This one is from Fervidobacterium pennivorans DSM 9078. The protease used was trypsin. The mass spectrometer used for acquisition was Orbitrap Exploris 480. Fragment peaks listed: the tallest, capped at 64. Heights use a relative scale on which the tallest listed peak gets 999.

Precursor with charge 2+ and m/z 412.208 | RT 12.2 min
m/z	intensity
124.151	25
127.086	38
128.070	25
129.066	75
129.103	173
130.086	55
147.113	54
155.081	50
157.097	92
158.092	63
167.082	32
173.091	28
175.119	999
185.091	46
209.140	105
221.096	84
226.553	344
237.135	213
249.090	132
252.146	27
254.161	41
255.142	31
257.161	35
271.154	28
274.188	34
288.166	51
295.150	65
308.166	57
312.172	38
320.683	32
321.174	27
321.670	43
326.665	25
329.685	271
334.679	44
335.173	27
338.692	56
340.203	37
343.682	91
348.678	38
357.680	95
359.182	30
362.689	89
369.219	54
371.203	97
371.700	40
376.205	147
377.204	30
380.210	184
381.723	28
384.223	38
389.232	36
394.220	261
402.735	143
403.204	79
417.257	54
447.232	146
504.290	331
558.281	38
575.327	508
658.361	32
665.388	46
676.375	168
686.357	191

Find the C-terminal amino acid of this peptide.
Lysine [K].

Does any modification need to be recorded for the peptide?
Yes. Reportable: oxidation on M1.

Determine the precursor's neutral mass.
Neutral mass = 2 × (m/z − 1.00728) = 822.401 Da.

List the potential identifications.
M[Oxidation]TASNRK
Match probability: 99%
Could also be: -

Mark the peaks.
y(1)-H2O = 129.103; y(1)-NH3 = 130.086; y(1) = 147.113; b(2)-CH4SO = 185.091; a(2) = 221.096; b(2) = 249.090; y(5)(2+) = 288.166; y(6)-H2O(2+) = 329.685; y(6)(2+) = 338.692; precursor-CH4SO(2+) = 380.210; precursor-H2O(2+) = 403.204; y(3) = 417.257; y(4) = 504.290; y(5) = 575.327; y(6)-H2O = 658.361; y(6) = 676.375

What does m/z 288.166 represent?
m/z 288.166: y(5)(2+), the last 5 residues (ASNRK), charge 2+.